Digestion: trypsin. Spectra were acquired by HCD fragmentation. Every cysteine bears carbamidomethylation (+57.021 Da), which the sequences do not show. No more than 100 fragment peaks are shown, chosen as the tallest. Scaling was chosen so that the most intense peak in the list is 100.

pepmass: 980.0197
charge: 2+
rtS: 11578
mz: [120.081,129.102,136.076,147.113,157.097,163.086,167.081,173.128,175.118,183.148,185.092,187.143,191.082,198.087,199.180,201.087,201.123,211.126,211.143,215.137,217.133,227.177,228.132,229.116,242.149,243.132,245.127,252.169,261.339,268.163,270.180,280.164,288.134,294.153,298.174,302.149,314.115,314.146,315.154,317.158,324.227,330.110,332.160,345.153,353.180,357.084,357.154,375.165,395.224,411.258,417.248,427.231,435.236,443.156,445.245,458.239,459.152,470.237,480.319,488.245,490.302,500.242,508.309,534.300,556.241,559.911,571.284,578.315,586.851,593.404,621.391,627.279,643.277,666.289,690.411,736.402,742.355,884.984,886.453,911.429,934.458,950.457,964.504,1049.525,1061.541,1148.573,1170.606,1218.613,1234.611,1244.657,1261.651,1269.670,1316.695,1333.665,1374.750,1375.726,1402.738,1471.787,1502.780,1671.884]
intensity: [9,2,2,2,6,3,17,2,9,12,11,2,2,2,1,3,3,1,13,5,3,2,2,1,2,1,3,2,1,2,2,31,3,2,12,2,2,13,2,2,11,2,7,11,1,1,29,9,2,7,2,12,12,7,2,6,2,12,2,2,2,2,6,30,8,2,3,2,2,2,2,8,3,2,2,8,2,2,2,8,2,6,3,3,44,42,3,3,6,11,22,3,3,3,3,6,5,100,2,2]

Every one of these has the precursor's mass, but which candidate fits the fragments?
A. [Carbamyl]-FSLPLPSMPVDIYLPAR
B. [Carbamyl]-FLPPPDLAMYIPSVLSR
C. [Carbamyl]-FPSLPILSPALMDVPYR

C - [Carbamyl]-FPSLPILSPALMDVPYR.

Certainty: confident
Marked peaks:
- y_1, 175.12
- y_3, 435.24
- y_4, 534.30
- y_8, 964.50
- y_9, 1061.54
- y_10, 1148.57
- y_11, 1261.65
- y_12, 1374.75
- y_13, 1471.79
- y_13²⁺, 736.40
- y_15, 1671.88
- y_16²⁺, 884.98
- b_1, 191.08
- b_2, 288.13
- b_3, 375.17
- b_4, 488.25
- b_3-H2O, 357.15
- b_4-H2O, 470.24
- a_1, 163.09
- int(PS-CO), 157.10
- int(PS-H2O), 167.08
- int(SL-CO), 173.13
- int(LP-CO), 183.15
- int(PS), 185.09
- int(IL-CO), 199.18
- int(SL), 201.12
- int(LP), 211.14
- int(IL), 227.18
- int(PSL-H2O), 280.16
- int(PSL), 298.17
- int(LPI), 324.23
- int(SLPI), 411.26
- int(PSLPI), 508.31
- int(PSLPIL), 621.39
- Imm-F, 120.08
- Imm-Y, 136.08